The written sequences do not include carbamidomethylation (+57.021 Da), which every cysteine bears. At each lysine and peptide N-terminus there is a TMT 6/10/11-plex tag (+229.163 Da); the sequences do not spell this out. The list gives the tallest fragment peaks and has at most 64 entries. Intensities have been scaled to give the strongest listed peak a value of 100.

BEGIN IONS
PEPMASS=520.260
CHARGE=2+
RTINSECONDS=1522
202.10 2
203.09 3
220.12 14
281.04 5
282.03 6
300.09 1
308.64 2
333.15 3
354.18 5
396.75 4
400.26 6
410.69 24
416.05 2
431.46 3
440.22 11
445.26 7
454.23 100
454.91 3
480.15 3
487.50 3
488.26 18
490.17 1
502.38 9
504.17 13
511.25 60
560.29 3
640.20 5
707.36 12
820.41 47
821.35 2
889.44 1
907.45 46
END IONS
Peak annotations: 220.12 is y2, 333.15 is y3, 480.15 is y4, 640.20 is y5, 400.26 is b2, 560.29 is b3, 707.36 is b4, 820.41 is b5, 907.45 is b6, 202.10 is y2-H2O, 203.09 is y2-NH3, 889.44 is b6-H2O, 511.25 is precursor-H2O²⁺, 821.35 is b5 13C
Leading candidate: AVCM[Oxidation]LSN
Conf.: high
Other possibilities: none in contention
PTMs: oxidation on M4; Calculated monoisotopic mass: 1038.5041 Da; Intensity explained: 49%; Neutral mass: 1038.505 Da; Residues the ladder does not order: A1-V2

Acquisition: The sample derives from Homo sapiens. The sample: run type: fraction series; strain: Jurkat; material: cells; health: T-cell acute lymphoblastic leukemia cell line; time: 4 hours; tmt channels: vehicle (DMSO) x3, ALV1 1 µM, ALV2 1 µM; fraction: 3. Digestion protease: trypsin. These are CID spectra acquired on Orbitrap Fusion Lumos. Fragments were measured at unit resolution, so match them within 0.5 m/z.